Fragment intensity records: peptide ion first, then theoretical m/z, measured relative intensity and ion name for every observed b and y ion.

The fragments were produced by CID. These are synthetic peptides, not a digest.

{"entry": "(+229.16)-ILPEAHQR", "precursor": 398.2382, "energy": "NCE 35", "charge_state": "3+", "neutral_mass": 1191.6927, "data": {"175.119": [10, "y(1)"], "220.622": [47, "y(3)²⁺"], "256.140": [81, "y(4)²⁺"], "303.178": [47, "y(2)"], "320.662": [2, "y(5)²⁺"], "343.254": [19, "b(1)"], "369.188": [31, "y(6)²⁺"], "425.730": [4, "y(7)²⁺"], "440.236": [54, "y(3)"], "445.768": [15, "b(6)²⁺"], "456.338": [100, "b(2)"], "509.798": [11, "b(7)²⁺"], "511.274": [48, "y(4)"], "553.391": [1, "b(3)"], "640.316": [13, "y(5)"], "682.434": [64, "b(4)"], "737.369": [6, "y(6)"], "753.471": [20, "b(5)"]}}

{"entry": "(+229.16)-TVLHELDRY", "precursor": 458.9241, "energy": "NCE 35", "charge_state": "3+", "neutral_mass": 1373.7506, "data": {"331.218": [3, "b(1)"], "338.182": [15, "y(2)"], "340.718": [53, "b(4)²⁺"], "405.240": [75, "b(5)²⁺"], "416.701": [33, "y(6)²⁺"], "430.286": [20, "b(2)"], "473.243": [2, "y(7)²⁺"], "519.295": [16, "b(7)²⁺"], "543.370": [100, "b(3)"], "566.293": [47, "y(4)"], "597.346": [1, "b(8)²⁺"], "680.429": [5, "b(4)"], "695.336": [66, "y(5)"], "832.395": [5, "y(6)"]}}

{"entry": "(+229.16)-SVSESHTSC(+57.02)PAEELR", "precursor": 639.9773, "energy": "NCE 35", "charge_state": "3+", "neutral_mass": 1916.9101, "data": {"288.203": [40, "y(2)"], "317.202": [4, "b(1)"], "357.693": [2, "y(6)²⁺"], "416.271": [8, "b(2)"], "417.246": [13, "y(3)"], "428.722": [33, "b(6)²⁺"], "437.708": [8, "y(7)²⁺"], "479.246": [58, "b(7)²⁺"], "481.224": [6, "y(8)²⁺"], "503.303": [15, "b(3)"], "522.762": [23, "b(8)²⁺"], "531.748": [13, "y(9)²⁺"], "546.288": [10, "y(4)"], "600.277": [19, "y(10)²⁺"], "602.777": [31, "b(9)²⁺"], "617.325": [21, "y(5)"], "632.345": [40, "b(4)"], "643.793": [2, "y(11)²⁺"], "651.303": [4, "b(10)²⁺"], "686.822": [10, "b(11)²⁺"], "708.315": [4, "y(12)²⁺"], "714.378": [100, "y(6)"], "719.377": [52, "b(5)"], "751.831": [19, "y(13)²⁺"], "801.365": [15, "y(14)²⁺"], "815.864": [58, "b(13)²⁺"], "856.436": [12, "b(6)"], "872.406": [25, "b(14)²⁺"], "874.409": [38, "y(7)"], "957.484": [4, "b(7)"], "961.441": [62, "y(8)"], "1044.516": [12, "b(8)"], "1062.488": [37, "y(9)"], "1204.547": [2, "b(9)"]}}

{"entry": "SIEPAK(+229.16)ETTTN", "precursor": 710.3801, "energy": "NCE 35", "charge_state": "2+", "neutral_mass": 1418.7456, "data": {"234.108": [3, "y(2)"], "330.166": [2, "b(3)"], "335.156": [3, "y(3)"], "436.204": [4, "y(4)"], "461.756": [4, "y(6)²⁺"], "498.256": [1, "b(5)"], "543.306": [2, "b(8)²⁺"], "545.801": [100, "y(8)²⁺"], "565.246": [5, "y(5)"], "593.829": [11, "b(9)²⁺"], "610.322": [39, "y(9)²⁺"], "644.353": [22, "b(10)²⁺"], "666.864": [4, "y(10)²⁺"], "855.514": [6, "b(6)"], "922.504": [4, "y(6)"], "984.556": [4, "b(7)"], "1085.604": [7, "b(8)"], "1090.594": [18, "y(8)"], "1186.652": [9, "b(9)"], "1219.637": [2, "y(9)"]}}

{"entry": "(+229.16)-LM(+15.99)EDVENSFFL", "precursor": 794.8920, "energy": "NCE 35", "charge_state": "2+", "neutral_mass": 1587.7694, "data": {"279.170": [100, "y(2)"], "426.239": [46, "y(3)"], "513.271": [15, "y(4)"], "619.332": [8, "b(3)"], "627.314": [31, "y(5)"], "734.359": [15, "b(4)"], "756.356": [31, "y(6)"], "833.428": [46, "b(5)"], "962.470": [31, "b(6)"], "1076.513": [23, "b(7)"], "1163.545": [31, "b(8)"], "1310.614": [69, "b(9)"]}}

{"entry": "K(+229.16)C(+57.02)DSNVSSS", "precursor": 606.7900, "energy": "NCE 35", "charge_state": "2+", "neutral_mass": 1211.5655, "data": {"193.082": [3, "y(2)"], "280.114": [12, "y(3)"], "379.182": [3, "y(4)"], "417.702": [5, "b(5)²⁺"], "467.237": [71, "b(6)²⁺"], "493.225": [21, "y(5)"], "510.753": [50, "b(7)²⁺"], "518.296": [9, "b(2)"], "554.269": [100, "b(8)²⁺"], "580.257": [33, "y(6)"], "633.323": [7, "b(3)"], "695.284": [3, "y(7)"], "720.355": [5, "b(4)"], "834.398": [17, "b(5)"], "855.315": [2, "y(8)"], "933.466": [90, "b(6)"], "1020.498": [12, "b(7)"]}}

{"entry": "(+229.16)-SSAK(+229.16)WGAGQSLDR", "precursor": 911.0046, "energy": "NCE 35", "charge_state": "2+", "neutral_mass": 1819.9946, "data": {"290.146": [1, "y(2)"], "317.202": [3, "b(1)"], "403.230": [2, "y(3)"], "404.234": [4, "b(2)"], "475.271": [3, "b(3)"], "490.262": [3, "y(4)"], "538.319": [2, "b(6)²⁺"], "573.837": [4, "b(7)²⁺"], "602.348": [4, "b(8)²⁺"], "618.321": [1, "y(5)"], "666.377": [12, "b(9)²⁺"], "673.873": [5, "y(10)²⁺"], "675.342": [10, "y(6)"], "709.893": [11, "b(10)²⁺"], "746.379": [5, "y(7)"], "752.907": [12, "y(12)²⁺"], "766.435": [7, "b(11)²⁺"], "803.401": [19, "y(8)"], "823.949": [100, "b(12)²⁺"], "832.529": [57, "b(4)"], "989.480": [19, "y(9)"], "1018.609": [12, "b(5)"], "1075.630": [7, "b(6)"], "1146.667": [8, "b(7)"], "1203.689": [4, "b(8)"], "1331.747": [7, "b(9)"], "1346.738": [5, "y(10)"], "1417.775": [4, "y(11)"], "1418.779": [6, "b(10)"], "1504.807": [5, "y(12)"], "1531.863": [2, "b(11)"], "1646.890": [48, "b(12)"]}}

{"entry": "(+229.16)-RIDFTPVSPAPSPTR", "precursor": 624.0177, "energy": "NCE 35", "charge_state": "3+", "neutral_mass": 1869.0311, "data": {"193.639": [2, "b(1)²⁺"], "230.629": [1, "y(4)²⁺"], "250.181": [1, "b(2)²⁺"], "279.156": [9, "y(5)²⁺"], "307.695": [90, "b(3)²⁺"], "314.674": [3, "y(6)²⁺"], "363.201": [11, "y(7)²⁺"], "373.219": [7, "y(3)"], "381.229": [10, "b(4)²⁺"], "386.271": [2, "b(1)"], "406.717": [12, "y(8)²⁺"], "431.753": [30, "b(5)²⁺"], "460.251": [5, "y(4)"], "480.279": [8, "b(6)²⁺"], "499.355": [1, "b(2)"], "504.777": [7, "y(10)²⁺"], "529.813": [52, "b(7)²⁺"], "555.301": [4, "y(11)²⁺"], "557.304": [75, "y(5)"], "573.329": [67, "b(8)²⁺"], "614.382": [9, "b(3)"], "628.341": [8, "y(6)"], "657.374": [31, "b(10)²⁺"], "705.901": [1, "b(11)²⁺"], "725.394": [100, "y(7)"], "749.417": [7, "b(12)²⁺"], "761.451": [3, "b(4)"], "812.426": [59, "y(8)"], "848.467": [10, "b(14)²⁺"], "862.498": [18, "b(5)"], "911.495": [8, "y(9)"], "1008.547": [18, "y(10)"], "1058.620": [14, "b(7)"], "1109.595": [4, "y(11)"], "1145.652": [12, "b(8)"], "1256.663": [19, "y(12)"], "1313.741": [2, "b(10)"]}}

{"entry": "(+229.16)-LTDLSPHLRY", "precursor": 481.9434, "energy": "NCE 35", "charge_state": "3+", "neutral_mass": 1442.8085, "data": {"294.666": [20, "y(4)²⁺"], "338.182": [3, "y(2)"], "343.254": [85, "b(1)"], "386.709": [9, "y(6)²⁺"], "443.251": [51, "y(7)²⁺"], "444.302": [39, "b(2)"], "451.266": [15, "y(3)"], "497.282": [3, "b(7)²⁺"], "553.824": [2, "b(8)²⁺"], "559.329": [100, "b(3)"], "588.325": [12, "y(4)"], "631.875": [3, "b(9)²⁺"], "672.413": [22, "b(4)"], "685.378": [35, "y(5)"], "759.445": [27, "b(5)"], "772.410": [4, "y(6)"]}}

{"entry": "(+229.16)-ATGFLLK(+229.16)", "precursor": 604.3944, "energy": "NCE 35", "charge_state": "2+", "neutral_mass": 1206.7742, "data": {"301.207": [44, "b(1)"], "375.260": [5, "y(4)²⁺"], "376.276": [100, "y(1)"], "402.255": [32, "b(2)"], "403.771": [3, "y(5)²⁺"], "459.276": [36, "b(3)"], "489.360": [70, "y(2)"], "606.345": [7, "b(4)"], "719.429": [72, "b(5)"], "749.512": [25, "y(4)"], "806.534": [60, "y(5)"], "832.513": [57, "b(6)"], "907.581": [83, "y(6)"]}}

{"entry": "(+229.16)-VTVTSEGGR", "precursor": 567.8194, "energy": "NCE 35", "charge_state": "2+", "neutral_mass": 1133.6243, "data": {"175.119": [9, "y(1)"], "232.140": [1, "y(2)"], "289.162": [61, "y(3)"], "329.239": [40, "b(1)"], "418.204": [3, "y(4)"], "430.286": [20, "b(2)"], "505.237": [10, "y(5)"], "529.355": [24, "b(3)"], "606.284": [21, "y(6)"], "630.402": [23, "b(4)"], "705.353": [20, "y(7)"], "717.434": [19, "b(5)"], "806.400": [100, "y(8)"], "846.477": [76, "b(6)"], "903.498": [15, "b(7)"], "960.520": [22, "b(8)"]}}

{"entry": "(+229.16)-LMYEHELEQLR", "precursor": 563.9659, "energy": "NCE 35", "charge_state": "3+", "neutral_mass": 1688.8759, "data": {"175.119": [5, "y(1)"], "273.156": [2, "y(4)²⁺"], "288.203": [3, "y(2)"], "329.698": [1, "y(5)²⁺"], "343.254": [6, "b(1)"], "416.262": [12, "y(3)"], "452.233": [100, "b(5)²⁺"], "462.749": [27, "y(7)²⁺"], "474.295": [13, "b(2)"], "516.755": [64, "b(6)²⁺"], "527.270": [7, "y(8)²⁺"], "545.304": [52, "y(4)"], "573.297": [11, "b(7)²⁺"], "608.801": [3, "y(9)²⁺"], "637.358": [25, "b(3)"], "658.388": [71, "y(5)"], "674.322": [7, "y(10)²⁺"], "701.847": [15, "b(9)²⁺"], "758.389": [12, "b(10)²⁺"], "766.401": [90, "b(4)"], "787.431": [53, "y(6)"], "903.460": [3, "b(5)"], "924.490": [7, "y(7)"]}}